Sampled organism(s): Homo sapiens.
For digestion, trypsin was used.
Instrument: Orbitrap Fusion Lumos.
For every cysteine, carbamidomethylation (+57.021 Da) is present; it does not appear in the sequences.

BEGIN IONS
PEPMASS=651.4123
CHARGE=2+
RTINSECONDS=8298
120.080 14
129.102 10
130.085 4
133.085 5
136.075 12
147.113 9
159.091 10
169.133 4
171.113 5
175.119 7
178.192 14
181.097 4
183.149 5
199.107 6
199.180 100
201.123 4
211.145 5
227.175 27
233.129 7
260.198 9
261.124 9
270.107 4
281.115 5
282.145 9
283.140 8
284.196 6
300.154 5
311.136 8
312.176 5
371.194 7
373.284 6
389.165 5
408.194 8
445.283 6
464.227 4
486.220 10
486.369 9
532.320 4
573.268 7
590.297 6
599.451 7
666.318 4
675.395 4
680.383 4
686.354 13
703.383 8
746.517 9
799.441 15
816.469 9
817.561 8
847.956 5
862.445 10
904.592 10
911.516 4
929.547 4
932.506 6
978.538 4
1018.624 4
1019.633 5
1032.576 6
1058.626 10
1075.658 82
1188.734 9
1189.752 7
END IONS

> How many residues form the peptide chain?
12 residues long.

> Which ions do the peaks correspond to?
147.113 y1
260.198 y2
373.284 y3
486.369 y4
599.451 y5
746.517 y6
817.561 y7
904.592 y8
1018.624 y9
1075.658 y10
1188.734 y11
227.175 b2
284.196 b3
703.383 b7
816.469 b8
929.547 b9
129.102 y1-H2O
130.085 y1-NH3
1058.626 y10-NH3
686.354 b7-NH3
799.441 b8-NH3
199.180 a2
171.113 int(IG)
445.283 int(AFLL)
120.080 Imm-F
1019.633 y9 isotope

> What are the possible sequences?
  IIGNSAFLLILK (very strong)

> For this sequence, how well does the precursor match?
Calculated m/z 651.4132 implies an error of -1.4 ppm.

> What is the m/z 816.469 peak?
That peak, m/z 816.469, is b8: the first 8 residues (IIGNSAFL), charge 1+.